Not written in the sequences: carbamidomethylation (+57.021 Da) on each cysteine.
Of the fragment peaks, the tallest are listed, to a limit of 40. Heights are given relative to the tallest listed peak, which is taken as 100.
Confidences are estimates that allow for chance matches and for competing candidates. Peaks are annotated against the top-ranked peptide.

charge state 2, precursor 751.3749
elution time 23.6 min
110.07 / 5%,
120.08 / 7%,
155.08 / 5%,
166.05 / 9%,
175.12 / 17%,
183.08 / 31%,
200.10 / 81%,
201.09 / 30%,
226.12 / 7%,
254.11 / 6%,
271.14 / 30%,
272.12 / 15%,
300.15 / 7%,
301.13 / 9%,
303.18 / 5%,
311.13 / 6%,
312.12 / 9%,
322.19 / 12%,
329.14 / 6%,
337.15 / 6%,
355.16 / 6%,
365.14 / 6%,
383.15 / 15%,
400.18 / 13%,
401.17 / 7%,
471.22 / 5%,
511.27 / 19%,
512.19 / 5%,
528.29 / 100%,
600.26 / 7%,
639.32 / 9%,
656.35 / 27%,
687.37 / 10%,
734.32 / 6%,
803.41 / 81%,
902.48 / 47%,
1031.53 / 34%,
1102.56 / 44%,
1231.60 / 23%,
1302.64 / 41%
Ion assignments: F immonium 120.08, y1 175.12, b2-NH3 183.08, b2 200.10, int. AE 201.09, int. QP 226.12, b3-NH3 254.11, b3 271.14, int. AEA 272.12, int. AEV 300.15, y2 303.18, int. QAE-H2O 311.13, int. QAE 329.14, b4-NH3 383.15, b4 400.18, int. AEAE 401.17, b5 471.22, y4-NH3 511.27, y4 528.29, b6 600.26, y5-NH3 639.32, y5 656.35, y6 803.41, y7 902.48, y8 1031.53, y9 1102.56, y10 1231.60, y11 1302.64
Interpretation: AQAEAEVFQPQQR - very strong
PTMs: none
Theoretical neutral mass: 1500.7321 Da
Explained intensity: 89%
Cleavages seen: 10 of 12
Stretches of unproven order: A1-Q2, P10-Q11

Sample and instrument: The protease here was trypsin. Acquired on Q Exactive with HCD.